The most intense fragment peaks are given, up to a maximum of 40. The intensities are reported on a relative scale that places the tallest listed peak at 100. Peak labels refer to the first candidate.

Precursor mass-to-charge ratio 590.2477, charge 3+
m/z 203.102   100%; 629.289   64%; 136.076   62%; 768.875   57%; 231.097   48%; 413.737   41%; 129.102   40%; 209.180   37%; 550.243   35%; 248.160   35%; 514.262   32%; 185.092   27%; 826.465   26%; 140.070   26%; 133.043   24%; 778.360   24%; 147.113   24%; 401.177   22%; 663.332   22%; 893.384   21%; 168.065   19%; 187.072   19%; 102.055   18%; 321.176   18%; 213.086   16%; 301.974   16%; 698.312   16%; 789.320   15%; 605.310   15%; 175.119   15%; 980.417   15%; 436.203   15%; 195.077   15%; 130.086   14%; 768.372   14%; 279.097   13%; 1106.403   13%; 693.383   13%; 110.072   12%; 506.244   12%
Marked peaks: 147.113 is y1 +K; 321.176 is y3 +SS; 436.203 is y4 +D; 550.243 is y5 +N; 663.332 is y6 +I; 778.360 is y7 +D; 893.384 is y8 +D; 980.417 is y9 +S; 401.177 is b3 +RDE; 514.262 is b4 +L; 629.289 is b5 +D; 789.320 is b6 +C(+57.02); 1106.403 is b9 +SDD; 129.102 is y1-H2O; 130.086 is y1-NH3; 102.055 is imm E; 133.043 is imm C(cam)
Proposed peptides: {"RDELDC(+57.02)SDDINDSSK": 0.99}
Mods: carbamidomethylation on C6
Chemical formula: C67H109N21O33S
Precursor error: -0.3 ppm
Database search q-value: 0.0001
Precursor neutral mass: 1767.721 Da

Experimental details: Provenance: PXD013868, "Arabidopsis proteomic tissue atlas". Derived from Arabidopsis thaliana. Sample conditions: strain: Columbia-0; genotype: wild type. Digestion protease: trypsin. Run on Q Exactive HF, fragmented with HCD.